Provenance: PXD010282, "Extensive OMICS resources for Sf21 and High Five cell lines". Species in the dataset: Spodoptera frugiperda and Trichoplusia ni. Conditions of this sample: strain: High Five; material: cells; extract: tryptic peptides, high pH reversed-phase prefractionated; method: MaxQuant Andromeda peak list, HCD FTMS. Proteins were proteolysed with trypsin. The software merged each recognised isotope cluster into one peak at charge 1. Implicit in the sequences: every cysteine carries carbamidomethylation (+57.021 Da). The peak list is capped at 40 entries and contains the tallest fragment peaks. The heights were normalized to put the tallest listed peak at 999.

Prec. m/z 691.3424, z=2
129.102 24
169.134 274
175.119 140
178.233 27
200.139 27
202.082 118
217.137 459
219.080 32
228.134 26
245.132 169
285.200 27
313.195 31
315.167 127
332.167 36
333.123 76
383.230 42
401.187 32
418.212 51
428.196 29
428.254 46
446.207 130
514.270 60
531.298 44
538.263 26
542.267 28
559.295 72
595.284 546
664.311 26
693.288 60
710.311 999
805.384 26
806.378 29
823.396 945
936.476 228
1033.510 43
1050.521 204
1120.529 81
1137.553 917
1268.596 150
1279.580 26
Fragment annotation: 175.12 y1 | 200.14 internal NL-CO | 202.08 internal SN | 217.14 a2 | 219.08 internal MS | 228.13 internal NL | 245.13 b2 | 315.17 internal SNL | 332.17 b3 | 333.12 internal MSN | 418.21 a4 | 428.20 b4-H2O | 428.25 internal SNLL | 446.21 b4 | 531.30 a5 | 538.26 y4 | 542.27 b5-NH3 | 559.30 b5 | 595.28 y5 | 693.29 y6-NH3 | 710.31 y6 | 805.38 y7-H2O | 823.40 y7 | 936.48 y8 | 1050.52 y9 | 1120.53 y10-NH3 | 1137.55 y10 | 1268.60 y11
Potential peptides:
1) IMSNLLN[Deamidated]GTFDR	0.99
PTMs: deamidation on N7
Monoisotopic mass: 1380.6708 Da
Mass error: -0.4 ppm
Protein match: Proteasome-associated protein ECM29 homolog (LOC113495072, A0A7E5VME0)
Location: 1444-1455
Measured neutral mass: 1380.670 Da
Order taken from the database: T9-D11